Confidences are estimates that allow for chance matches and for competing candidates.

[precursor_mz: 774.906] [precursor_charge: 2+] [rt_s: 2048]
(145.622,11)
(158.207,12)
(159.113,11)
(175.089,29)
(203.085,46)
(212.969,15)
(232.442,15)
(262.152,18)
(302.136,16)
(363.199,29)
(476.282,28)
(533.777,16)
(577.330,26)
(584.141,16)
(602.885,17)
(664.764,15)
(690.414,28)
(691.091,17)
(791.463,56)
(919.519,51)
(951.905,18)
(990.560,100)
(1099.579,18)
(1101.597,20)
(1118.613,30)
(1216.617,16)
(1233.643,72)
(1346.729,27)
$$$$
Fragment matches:
mz,ion
262.152,y2+
363.199,y3+
476.282,y4+
577.330,y5+
690.414,y6+
791.463,y7+
919.519,y8+
990.560,y9+
1118.613,y10+
1233.643,y11+
1346.729,y12+
203.085,b2+
1101.597,y10-NH3+
1216.617,y11-NH3+
175.089,a2+
Top candidate: AMIDQAQTLTLTSR
ID confidence: 0.99
Monoisotopic mass: 1547.7977 Da; Explained intensity: 75%; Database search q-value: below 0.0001; Protein: ornithine aminotransferase (Fjoh_4657, A5FAX1); Location: 72-85; Organism: Flavobacterium johnsoniae; Observed mass: 1547.797 Da; Stretches of unproven order: A1-M2, S13-R14

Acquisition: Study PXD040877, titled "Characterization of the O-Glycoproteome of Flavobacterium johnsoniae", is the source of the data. The sample is from Flavobacterium johnsoniae UW101. The sample: strain: UW101; extract: SDS-PAGE gel bands, trypsin digest. Digestion of the proteins employed trypsin. The spectra were recorded on Orbitrap Fusion Lumos.